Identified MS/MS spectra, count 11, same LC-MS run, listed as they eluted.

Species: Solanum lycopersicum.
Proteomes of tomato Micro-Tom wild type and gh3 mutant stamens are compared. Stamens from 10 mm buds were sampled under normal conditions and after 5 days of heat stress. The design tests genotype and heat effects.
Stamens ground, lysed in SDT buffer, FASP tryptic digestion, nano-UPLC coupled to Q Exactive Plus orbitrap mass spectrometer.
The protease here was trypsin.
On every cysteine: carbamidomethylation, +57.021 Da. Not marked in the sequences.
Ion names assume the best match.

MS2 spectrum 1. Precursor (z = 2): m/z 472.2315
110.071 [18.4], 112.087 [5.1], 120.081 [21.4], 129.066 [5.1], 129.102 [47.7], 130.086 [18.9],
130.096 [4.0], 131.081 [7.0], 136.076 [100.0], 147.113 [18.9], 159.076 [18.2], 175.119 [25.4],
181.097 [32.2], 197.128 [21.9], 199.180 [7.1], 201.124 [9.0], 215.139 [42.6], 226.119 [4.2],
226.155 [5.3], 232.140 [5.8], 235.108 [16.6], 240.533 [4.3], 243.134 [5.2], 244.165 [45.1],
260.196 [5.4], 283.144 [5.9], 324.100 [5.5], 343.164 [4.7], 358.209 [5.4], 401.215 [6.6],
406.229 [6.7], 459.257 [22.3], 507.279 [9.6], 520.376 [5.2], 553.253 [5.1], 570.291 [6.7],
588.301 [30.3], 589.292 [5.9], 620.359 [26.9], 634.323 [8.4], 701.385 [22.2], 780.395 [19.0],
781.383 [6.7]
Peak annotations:
| m/z | ion |
|---|---|
| 147.11 | y(1) +K |
| 406.23 | y(4) +GTT |
| 507.28 | y(5) +T |
| 620.36 | y(6) +I |
| 780.40 | y(7) +C |
| 324.10 | b(2) +YC |
| 129.10 | y(1)-H2O |
| 130.09 | y(1)-NH3 |
| 136.08 | imm. Y |
Suggested sequence: YCITGTTK (99%)
Apparently also in the isolation window: EIIETNPK/2 at m/z 472.26, with b(2) 243.13, y(2) 244.17, y(3) 358.21, y(4) 459.26, y(5) 588.30, y(6) 701.39

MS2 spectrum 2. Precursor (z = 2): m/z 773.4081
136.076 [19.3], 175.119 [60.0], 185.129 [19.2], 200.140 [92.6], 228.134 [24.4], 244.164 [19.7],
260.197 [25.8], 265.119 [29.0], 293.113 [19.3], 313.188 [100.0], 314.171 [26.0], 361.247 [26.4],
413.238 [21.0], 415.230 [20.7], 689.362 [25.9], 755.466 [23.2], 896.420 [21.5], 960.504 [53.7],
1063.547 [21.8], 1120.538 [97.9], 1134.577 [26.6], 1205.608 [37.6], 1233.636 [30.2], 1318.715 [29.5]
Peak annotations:
| m/z | ion |
|---|---|
| 175.12 | y(1) +R |
| 689.36 | y(6) |
| 960.50 | y(9) +GTI |
| 1120.54 | y(10) +C |
| 1233.64 | y(11) +I |
| 185.13 | b(2) +LA |
| 313.19 | b(3) +Q |
| 415.23 | y(3)-NH3 |
Suggested sequence: LAQICGTIAADEKR (90%)

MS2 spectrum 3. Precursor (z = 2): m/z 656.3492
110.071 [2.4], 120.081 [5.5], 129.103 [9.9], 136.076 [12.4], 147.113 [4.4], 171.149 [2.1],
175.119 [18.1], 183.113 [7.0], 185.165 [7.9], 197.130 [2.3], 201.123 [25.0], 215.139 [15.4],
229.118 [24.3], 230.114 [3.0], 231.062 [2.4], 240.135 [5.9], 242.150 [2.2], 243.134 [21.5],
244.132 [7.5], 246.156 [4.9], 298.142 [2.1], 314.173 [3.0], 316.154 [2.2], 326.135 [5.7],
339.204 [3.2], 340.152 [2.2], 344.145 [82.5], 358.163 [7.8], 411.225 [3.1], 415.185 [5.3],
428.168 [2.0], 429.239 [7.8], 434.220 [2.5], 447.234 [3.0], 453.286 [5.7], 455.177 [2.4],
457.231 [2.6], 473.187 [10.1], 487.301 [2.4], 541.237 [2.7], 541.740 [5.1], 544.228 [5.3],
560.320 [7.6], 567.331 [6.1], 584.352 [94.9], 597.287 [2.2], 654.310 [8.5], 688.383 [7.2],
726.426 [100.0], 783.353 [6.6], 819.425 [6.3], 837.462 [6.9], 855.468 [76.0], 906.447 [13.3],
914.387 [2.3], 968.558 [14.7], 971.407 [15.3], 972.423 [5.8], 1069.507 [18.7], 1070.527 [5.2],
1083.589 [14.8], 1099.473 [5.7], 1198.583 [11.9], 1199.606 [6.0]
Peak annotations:
| m/z | ion |
|---|---|
| 175.12 | y(1) +R |
| 246.16 | y(2) +A |
| 487.30 | y(5) +AAV |
| 584.35 | y(6) +P |
| 726.43 | y(8) +AA |
| 855.47 | y(9) +E |
| 968.56 | y(10) +L |
| 1083.59 | y(11) +D |
| 229.12 | b(2) +LD |
| 344.15 | b(3) +D |
| 457.23 | b(4) +L |
| 567.33 | y(6)-NH3 |
| 837.46 | y(9)-H2O |
| 326.14 | b(3)-H2O |
| 201.12 | a(2) |
| 316.15 | a(3) |
| 215.14 | internal LE-CO |
| 231.06 | internal DD |
| 240.14 | internal AAP |
| 242.15 | internal AAV |
| 243.13 | internal LE |
| 314.17 | internal LEA |
| 339.20 | internal PAAV |
| 340.15 | internal DLE-H2O |
| 358.16 | internal DLE |
| 473.19 | internal DDLE |
Suggested sequence: LDDLEAAPAAVAR (99%)

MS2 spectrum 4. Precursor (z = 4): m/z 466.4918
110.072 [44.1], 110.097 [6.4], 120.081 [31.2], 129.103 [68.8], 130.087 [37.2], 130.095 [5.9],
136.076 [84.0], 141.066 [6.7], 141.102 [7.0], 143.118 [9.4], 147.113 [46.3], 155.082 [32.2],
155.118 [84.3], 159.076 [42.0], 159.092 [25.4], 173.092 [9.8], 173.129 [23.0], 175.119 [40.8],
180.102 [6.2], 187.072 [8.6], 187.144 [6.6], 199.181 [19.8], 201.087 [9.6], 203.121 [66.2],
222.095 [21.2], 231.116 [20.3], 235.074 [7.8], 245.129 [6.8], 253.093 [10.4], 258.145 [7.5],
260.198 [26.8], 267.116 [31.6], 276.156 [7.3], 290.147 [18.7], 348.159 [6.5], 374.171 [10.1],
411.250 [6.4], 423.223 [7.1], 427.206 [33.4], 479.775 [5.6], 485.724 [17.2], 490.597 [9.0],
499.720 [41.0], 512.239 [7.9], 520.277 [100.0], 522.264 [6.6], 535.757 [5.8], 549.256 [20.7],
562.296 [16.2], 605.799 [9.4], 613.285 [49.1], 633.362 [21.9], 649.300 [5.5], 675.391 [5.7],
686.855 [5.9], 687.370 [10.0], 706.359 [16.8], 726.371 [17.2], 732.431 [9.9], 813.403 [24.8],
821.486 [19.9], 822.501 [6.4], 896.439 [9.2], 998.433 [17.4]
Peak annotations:
| m/z | ion |
|---|---|
| 147.11 | y(1) +K |
| 260.20 | y(2) +I |
| 187.14 | y(3)^2+ +L |
| 821.49 | y(7) |
| 411.25 | y(7)^2+ |
| 479.78 | y(8)^2+ +H |
| 686.86 | y(12)^2+ |
| 490.60 | y(13)^3+ +P |
| 231.12 | b(2) +VM |
| 129.10 | y(1)-H2O |
| 130.09 | y(1)-NH3 |
| 203.12 | a(2) |
| 512.24 | internal PGLED |
| 562.30 | internal PDHVL |
| 110.07 | imm. H |
| 136.08 | imm. Y |
Suggested sequence: VMYPGLEDHPDHVLIK (99%)
Apparently also in the isolation window: DADKEETIM(ox)SLWHDR/4 at m/z 466.22, with y(1) 175.12, b(2) 187.07, y(2) 290.15, y(3) 427.21, y(4) 613.29, y(5) 726.37, y(6) 813.40

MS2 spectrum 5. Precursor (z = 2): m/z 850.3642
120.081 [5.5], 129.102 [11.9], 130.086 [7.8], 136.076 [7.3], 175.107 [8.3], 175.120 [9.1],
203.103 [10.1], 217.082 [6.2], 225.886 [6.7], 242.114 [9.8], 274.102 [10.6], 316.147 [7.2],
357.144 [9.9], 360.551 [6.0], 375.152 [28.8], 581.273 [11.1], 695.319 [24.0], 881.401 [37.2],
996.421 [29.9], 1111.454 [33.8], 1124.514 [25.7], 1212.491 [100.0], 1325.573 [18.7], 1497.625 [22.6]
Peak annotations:
| m/z | ion |
|---|---|
| 175.12 | y(1) +R |
| 581.27 | y(5) |
| 695.32 | y(6) +N |
| 881.40 | y(7) +W |
| 996.42 | y(8) +D |
| 1111.45 | y(9) +D |
| 1212.49 | y(10) +T |
| 1325.57 | y(11) +I |
| 1497.63 | y(13) +GD |
| 203.10 | b(2) +TT |
| 375.15 | b(4) +GD |
| 242.11 | b(3)-H2O |
| 357.14 | b(4)-H2O |
| 175.11 | a(2) |
| 217.08 | internal TD |
| 274.10 | internal TGD |
Suggested sequence: TTGDITDDWNSMTSR (99%)

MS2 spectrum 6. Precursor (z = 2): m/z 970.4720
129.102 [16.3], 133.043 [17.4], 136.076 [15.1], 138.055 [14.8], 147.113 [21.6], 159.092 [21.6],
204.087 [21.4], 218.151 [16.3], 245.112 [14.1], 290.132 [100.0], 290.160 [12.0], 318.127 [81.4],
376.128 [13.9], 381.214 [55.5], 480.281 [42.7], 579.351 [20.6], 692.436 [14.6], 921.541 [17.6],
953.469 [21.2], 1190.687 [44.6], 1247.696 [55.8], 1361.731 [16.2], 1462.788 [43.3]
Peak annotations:
| m/z | ion |
|---|---|
| 147.11 | y(1) +K |
| 218.15 | y(2) +A |
| 381.21 | y(3) +Y |
| 480.28 | y(4) +V |
| 579.35 | y(5) +V |
| 692.44 | y(6) +L |
| 921.54 | y(8) +QT |
| 1190.69 | y(11) +PTA |
| 1247.70 | y(12) +G |
| 1361.73 | y(13) +N |
| 1462.79 | y(14) +T |
| 318.13 | b(2) +MW |
| 129.10 | y(1)-H2O |
| 290.13 | a(2) |
| 376.13 | internal CTN |
| 133.04 | imm. C(cam) |
| 136.08 | imm. Y |
| 159.09 | imm. W |
Suggested sequence: MWCTNGPTAQTLVVYAK (99%)

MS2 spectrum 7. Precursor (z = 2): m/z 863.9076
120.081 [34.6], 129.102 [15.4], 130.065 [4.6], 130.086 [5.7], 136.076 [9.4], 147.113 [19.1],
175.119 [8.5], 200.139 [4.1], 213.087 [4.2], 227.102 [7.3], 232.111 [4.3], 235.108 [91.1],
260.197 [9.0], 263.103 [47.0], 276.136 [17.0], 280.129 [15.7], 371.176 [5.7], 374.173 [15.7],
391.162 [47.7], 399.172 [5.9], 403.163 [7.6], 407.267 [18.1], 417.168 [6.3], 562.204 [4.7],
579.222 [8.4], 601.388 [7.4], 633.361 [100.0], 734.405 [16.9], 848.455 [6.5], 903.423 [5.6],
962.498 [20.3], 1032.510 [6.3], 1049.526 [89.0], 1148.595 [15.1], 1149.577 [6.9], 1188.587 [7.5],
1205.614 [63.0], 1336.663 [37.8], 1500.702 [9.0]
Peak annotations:
| m/z | ion |
|---|---|
| 147.11 | y(1) +K |
| 260.20 | y(2) +L |
| 407.27 | y(3) +F |
| 633.36 | y(5) +PE |
| 734.41 | y(6) +T |
| 848.46 | y(7) +N |
| 962.50 | y(8) +N |
| 1049.53 | y(9) +S |
| 1148.60 | y(10) +V |
| 1205.61 | y(11) +G |
| 1336.66 | y(12) +M |
| 263.10 | b(2) +DF |
| 391.16 | b(3) +Q |
| 579.22 | b(5) +MG |
| 129.10 | y(1)-H2O |
| 130.09 | y(1)-NH3 |
| 1032.51 | y(9)-NH3 |
| 1188.59 | y(11)-NH3 |
| 235.11 | a(2) |
| 227.10 | internal PE |
| 276.14 | internal FQ |
| 374.17 | internal PEF |
| 120.08 | imm. F |
Suggested sequence: DFQMGVSNNTPEFLK (99%)

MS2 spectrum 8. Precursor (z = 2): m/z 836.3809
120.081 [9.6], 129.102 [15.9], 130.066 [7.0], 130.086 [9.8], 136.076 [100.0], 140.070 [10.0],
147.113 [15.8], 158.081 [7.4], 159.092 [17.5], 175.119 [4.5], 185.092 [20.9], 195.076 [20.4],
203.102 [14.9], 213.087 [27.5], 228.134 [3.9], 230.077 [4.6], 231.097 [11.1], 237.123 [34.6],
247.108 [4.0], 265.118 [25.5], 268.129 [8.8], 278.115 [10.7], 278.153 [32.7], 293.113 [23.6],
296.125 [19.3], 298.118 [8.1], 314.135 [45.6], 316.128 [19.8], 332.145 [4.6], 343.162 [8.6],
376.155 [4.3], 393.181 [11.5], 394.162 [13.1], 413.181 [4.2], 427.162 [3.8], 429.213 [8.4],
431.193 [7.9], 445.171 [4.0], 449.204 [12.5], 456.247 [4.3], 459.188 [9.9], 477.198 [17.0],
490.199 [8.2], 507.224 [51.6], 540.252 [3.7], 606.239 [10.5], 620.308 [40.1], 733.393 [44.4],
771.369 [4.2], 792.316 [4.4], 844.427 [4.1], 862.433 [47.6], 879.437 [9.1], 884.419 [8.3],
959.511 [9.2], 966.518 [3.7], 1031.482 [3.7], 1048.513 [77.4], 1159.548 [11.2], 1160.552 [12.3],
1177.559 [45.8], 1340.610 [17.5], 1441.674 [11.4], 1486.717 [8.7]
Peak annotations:
| m/z | ion |
|---|---|
| 147.11 | y(1) +K |
| 278.15 | y(2) +M |
| 393.18 | y(3) +D |
| 507.22 | y(4) +N |
| 620.31 | y(5) +L |
| 733.39 | y(6) +L |
| 862.43 | y(7) +E |
| 1048.51 | y(8) +W |
| 1177.56 | y(9) +E |
| 1340.61 | y(10) +Y |
| 1441.67 | y(11) +T |
| 231.10 | b(2) +ET |
| 332.15 | b(3) +T |
| 129.10 | y(1)-H2O |
| 130.09 | y(1)-NH3 |
| 376.16 | y(3)-NH3 |
| 490.20 | y(4)-NH3 |
| 844.43 | y(7)-H2O |
| 1031.48 | y(8)-NH3 |
| 1159.55 | y(9)-H2O |
| 213.09 | b(2)-H2O |
| 314.14 | b(3)-H2O |
| 477.20 | b(4)-H2O |
| 606.24 | b(5)-H2O |
| 792.32 | b(6)-H2O |
| 203.10 | a(2) |
| 228.13 | internal LN |
| 230.08 | internal ND |
| 237.12 | internal TY-CO |
| 247.11 | internal TY-H2O |
| 265.12 | internal TY |
| 293.11 | internal YE |
| 298.12 | internal EW-H2O |
| 316.13 | internal EW |
| 343.16 | internal LND |
| 394.16 | internal TYE |
| 427.16 | internal EWE-H2O |
| 429.21 | internal WEL |
| 445.17 | internal EWE |
| 456.25 | internal LLND |
| 136.08 | imm. Y |
| 159.09 | imm. W |
| 1160.55 | y(9)-H2O isotope |
Suggested sequence: ETTYEWELLNDMK (99%)

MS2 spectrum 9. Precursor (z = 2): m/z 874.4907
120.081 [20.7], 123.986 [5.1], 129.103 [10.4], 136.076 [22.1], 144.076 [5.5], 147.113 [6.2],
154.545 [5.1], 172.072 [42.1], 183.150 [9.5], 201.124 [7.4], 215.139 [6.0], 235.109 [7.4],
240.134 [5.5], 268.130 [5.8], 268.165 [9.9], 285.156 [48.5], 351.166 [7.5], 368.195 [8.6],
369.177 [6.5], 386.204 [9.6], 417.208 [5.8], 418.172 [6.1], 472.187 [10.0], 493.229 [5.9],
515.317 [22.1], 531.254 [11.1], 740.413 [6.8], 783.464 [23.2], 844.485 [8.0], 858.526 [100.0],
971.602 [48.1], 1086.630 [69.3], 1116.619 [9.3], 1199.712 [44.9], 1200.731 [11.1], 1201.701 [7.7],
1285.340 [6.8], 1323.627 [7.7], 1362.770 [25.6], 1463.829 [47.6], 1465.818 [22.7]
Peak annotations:
| m/z | ion |
|---|---|
| 147.11 | y(1) +K |
| 858.53 | y(7) |
| 971.60 | y(8) +L |
| 1086.63 | y(9) +D |
| 1199.71 | y(10) +I |
| 1362.77 | y(11) +Y |
| 1463.83 | y(12) +T |
| 172.07 | b(2) +NG |
| 285.16 | b(3) +I |
| 386.20 | b(4) +T |
| 129.10 | y(1)-H2O |
| 268.13 | b(3)-NH3 |
| 368.20 | b(4)-H2O |
| 369.18 | b(4)-NH3 |
| 531.25 | b(5)-H2O |
| 144.08 | a(2) |
| 215.14 | internal IT |
| 493.23 | internal TYID |
| 120.08 | imm. F |
| 136.08 | imm. Y |
Suggested sequence: NGITYIDLPITFRPK (99%)

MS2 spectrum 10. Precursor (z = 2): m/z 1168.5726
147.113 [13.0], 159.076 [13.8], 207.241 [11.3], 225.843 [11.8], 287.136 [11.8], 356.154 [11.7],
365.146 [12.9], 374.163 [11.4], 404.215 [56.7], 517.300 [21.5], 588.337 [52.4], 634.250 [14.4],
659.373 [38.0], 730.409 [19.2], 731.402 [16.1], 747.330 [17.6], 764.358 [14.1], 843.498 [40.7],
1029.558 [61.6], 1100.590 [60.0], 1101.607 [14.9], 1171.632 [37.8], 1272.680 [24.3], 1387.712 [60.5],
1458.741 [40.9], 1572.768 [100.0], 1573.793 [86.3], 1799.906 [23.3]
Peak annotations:
| m/z | ion |
|---|---|
| 147.11 | y(1) +K |
| 404.22 | y(4) +GAE |
| 517.30 | y(5) +L |
| 588.34 | y(6) +A |
| 659.37 | y(7) +A |
| 730.41 | y(8) +A |
| 843.50 | y(9) +L |
| 1029.56 | y(11) +GE |
| 1100.59 | y(12) +A |
| 1171.63 | y(13) +A |
| 1272.68 | y(14) +T |
| 1387.71 | y(15) +D |
| 1458.74 | y(16) +A |
| 1572.77 | y(17) +N |
| 1799.91 | y(19) +NI |
| 159.08 | b(2) +TG |
| 287.14 | b(3) +Q |
| 374.16 | b(4) +S |
| 764.36 | b(7) +YNI |
| 356.15 | b(4)-H2O |
| 634.25 | b(6)-NH3 |
| 747.33 | b(7)-NH3 |
| 365.15 | internal SYN |
Suggested sequence: TGQSYNINADTAAGELAAALGAEK (99%)

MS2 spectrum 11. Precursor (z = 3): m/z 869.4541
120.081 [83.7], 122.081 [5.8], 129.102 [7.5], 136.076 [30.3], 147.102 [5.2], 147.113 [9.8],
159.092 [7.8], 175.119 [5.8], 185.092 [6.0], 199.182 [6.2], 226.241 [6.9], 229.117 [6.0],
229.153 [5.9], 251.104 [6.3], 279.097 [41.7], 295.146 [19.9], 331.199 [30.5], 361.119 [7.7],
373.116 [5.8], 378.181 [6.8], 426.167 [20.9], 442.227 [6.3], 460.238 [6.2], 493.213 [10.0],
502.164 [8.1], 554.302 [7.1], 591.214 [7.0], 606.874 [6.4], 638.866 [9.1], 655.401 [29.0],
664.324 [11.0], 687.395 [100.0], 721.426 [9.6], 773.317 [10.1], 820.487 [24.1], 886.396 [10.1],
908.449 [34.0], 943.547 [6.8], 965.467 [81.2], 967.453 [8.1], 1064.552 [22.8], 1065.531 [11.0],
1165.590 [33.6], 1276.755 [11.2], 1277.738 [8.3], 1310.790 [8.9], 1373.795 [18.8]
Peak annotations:
| m/z | ion |
|---|---|
| 147.11 | y(1) +K |
| 721.43 | y(7) |
| 820.49 | y(8) +V |
| 1276.76 | y(12) |
| 638.87 | y(12)^2+ |
| 1373.80 | y(13) +P |
| 687.40 | y(13)^2+ |
| 591.21 | b(5) |
| 129.10 | y(1)-H2O |
| 229.15 | y(2)-NH3 |
| 606.87 | y(12)-CH4SO^2+ |
| 655.40 | y(13)-CH4SO^2+ |
| 373.12 | b(3)-H2O |
| 502.16 | b(4)-H2O |
| 773.32 | b(7)-H2O |
| 886.40 | b(8)-H2O |
| 361.12 | internal CEA |
| 554.30 | internal PPM(ox)VI |
| 136.08 | imm. Y |
Suggested sequence: ETCEAVTIVETPPM(ox)VIVGVVGYVK (90%)
Apparently also in the isolation window: YDFFTVGPFGFEPSK/2 at m/z 869.41, with b(2) 279.10, y(3) 331.20, b(3) 426.17, y(4) 460.24, y(8) 908.45, y(9) 965.47, y(11) 1165.59